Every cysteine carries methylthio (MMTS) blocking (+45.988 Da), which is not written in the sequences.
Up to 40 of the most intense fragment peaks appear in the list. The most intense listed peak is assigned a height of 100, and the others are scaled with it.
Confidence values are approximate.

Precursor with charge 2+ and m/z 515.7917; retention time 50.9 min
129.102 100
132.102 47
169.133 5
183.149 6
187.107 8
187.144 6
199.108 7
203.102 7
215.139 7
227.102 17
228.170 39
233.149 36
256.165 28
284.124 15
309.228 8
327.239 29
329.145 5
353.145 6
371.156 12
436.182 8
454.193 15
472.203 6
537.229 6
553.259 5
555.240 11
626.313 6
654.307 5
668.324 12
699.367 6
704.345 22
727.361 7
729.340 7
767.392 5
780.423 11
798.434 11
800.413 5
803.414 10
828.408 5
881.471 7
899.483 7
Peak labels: {"y1 +L": 132.102, "y2 +T": 233.149, "y7": 704.345, "y8 +V": 803.414, "b2 +VK": 228.170, "b3 +V": 327.239, "b8": 798.434, "b9 +T": 899.483, "y2-H2O": 215.139, "b3-H2O": 309.228, "b8-H2O": 780.423, "b9-H2O": 881.471, "int. PE-CO": 199.108, "int. TT": 203.102, "int. PE": 227.102, "int. PEG": 284.124, "int. PEGS": 371.156, "int. PEGST": 472.203}
Putative peptide: VKVPEGSTTL
Confidence: 0.70

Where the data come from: The sample was sourced from Marchantia polymorpha. Protein cleavage by trypsin. MS2 spectra: HCD, acquired on Orbitrap Exploris 480.